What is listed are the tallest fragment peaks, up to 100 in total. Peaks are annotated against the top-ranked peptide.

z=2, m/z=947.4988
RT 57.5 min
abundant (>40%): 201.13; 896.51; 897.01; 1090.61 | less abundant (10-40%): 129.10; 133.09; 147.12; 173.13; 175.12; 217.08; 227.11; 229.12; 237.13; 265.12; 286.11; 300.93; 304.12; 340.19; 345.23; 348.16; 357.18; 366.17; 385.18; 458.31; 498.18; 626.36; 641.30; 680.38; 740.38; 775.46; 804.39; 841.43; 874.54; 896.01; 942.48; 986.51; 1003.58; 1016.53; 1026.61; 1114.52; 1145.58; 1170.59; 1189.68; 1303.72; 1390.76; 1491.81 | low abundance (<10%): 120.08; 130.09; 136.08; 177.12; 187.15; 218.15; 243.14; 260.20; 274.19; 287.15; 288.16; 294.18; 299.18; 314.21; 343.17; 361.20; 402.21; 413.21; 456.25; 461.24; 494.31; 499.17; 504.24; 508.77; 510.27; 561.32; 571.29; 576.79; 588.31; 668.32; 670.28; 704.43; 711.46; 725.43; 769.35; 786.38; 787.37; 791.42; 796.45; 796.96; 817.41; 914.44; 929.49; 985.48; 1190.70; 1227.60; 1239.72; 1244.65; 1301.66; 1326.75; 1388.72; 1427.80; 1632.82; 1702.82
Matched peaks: 175.12 y1 +R; 274.19 y2 +V; 345.23 y3 +A; 458.31 y4 +L; 704.43 y6 +M[Oxidation]V; 775.46 y7 +A; 874.54 y8 +V; 1003.58 y9 +E; 1090.61 y10 +S; 1189.68 y11 +V; 1303.72 y12 +N; 1390.76 y13 +S; 1491.81 y14 +T; 217.08 b2 +SE; 304.12 b3 +S; 504.24 b5 +VT; 804.39 b8 +SNV; 711.46 y7-CH4SO; 1026.61 y10-CH4SO; 1239.72 y12-CH4SO; 1326.75 y13-CH4SO; 286.11 b3-H2O; 385.18 b4-H2O; 786.38 b8-H2O; 288.16 internal SVT; 402.21 internal VTSN; 787.37 b8-H2O 13C
Interpretation: SESVTSNVSEVAM[Oxidation]VLAVR (secure, 99%)
Elemental formula: C78H136N22O30S | Monoisotopic mass: 1892.9513 Da | Error: +16.7 ppm | Intensity explained: 31% | Bonds covered: 15 of 17 | From protein: Cytidylate kinase (cmk, A0A1D2LVR7) | Protein's organism: Brochothrix thermosphacta | Observed mass: 1892.983 Da | Residues whose order the peaks leave open: S1-E2, M13-V14

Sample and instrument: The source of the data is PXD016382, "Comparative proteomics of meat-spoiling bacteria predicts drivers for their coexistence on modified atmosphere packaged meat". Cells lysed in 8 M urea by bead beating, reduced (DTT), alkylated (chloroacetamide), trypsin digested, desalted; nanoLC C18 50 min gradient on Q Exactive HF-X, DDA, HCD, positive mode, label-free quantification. The peptides result from digestion with trypsin. The peptide ions were fragmented by HCD; the mass spectrometer was Q Exactive HF-X.